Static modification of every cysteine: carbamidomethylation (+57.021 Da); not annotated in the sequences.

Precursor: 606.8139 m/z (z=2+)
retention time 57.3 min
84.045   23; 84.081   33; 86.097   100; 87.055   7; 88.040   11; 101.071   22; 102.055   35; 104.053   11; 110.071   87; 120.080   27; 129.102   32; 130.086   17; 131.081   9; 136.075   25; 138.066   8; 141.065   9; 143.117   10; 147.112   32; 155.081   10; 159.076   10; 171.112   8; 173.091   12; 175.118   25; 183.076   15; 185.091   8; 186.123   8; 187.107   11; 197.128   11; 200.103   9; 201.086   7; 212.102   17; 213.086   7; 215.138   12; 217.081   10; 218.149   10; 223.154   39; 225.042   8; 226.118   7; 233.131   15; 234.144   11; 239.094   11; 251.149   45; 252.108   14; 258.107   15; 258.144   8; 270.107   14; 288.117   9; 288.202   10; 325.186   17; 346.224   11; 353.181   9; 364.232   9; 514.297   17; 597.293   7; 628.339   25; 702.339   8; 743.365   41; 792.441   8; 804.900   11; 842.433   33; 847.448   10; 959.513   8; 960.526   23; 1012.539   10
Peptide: EAGLVDNPELR, probability 0.99
Modifications: none
Formula: C51H85N15O19
Calculated monoisotopic mass: 1211.6146 Da
Share of listed intensity explained: 35%
Bond coverage: 8 of 10
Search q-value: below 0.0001
From protein: F-box protein 22 (FBXO22, A0A671WF76)
Protein's organism: Sparus aurata
Stretches of unproven order: E1-A2, P8-E9
Matched peaks:
84.045,E-H2O immonium
86.097,L/I immonium
87.055,N immonium
88.040,D immonium
102.055,a1
173.091,a2
175.118,y1
183.076,b2-H2O
201.086,b2
258.107,b3
288.202,y2
353.181,b4-H2O
514.297,y4
628.339,y5
743.365,y6
842.433,y7
1012.539,y9

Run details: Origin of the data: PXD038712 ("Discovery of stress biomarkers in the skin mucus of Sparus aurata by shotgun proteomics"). The sample derives from Sparus aurata. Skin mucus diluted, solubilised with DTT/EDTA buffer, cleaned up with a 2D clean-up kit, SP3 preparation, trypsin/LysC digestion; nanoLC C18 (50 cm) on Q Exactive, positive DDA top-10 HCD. Conditions of this sample: material: skin mucus; treatment: repeated net-handling. The digest was prepared with trypsin. For these measurements the instrument was Q Exactive.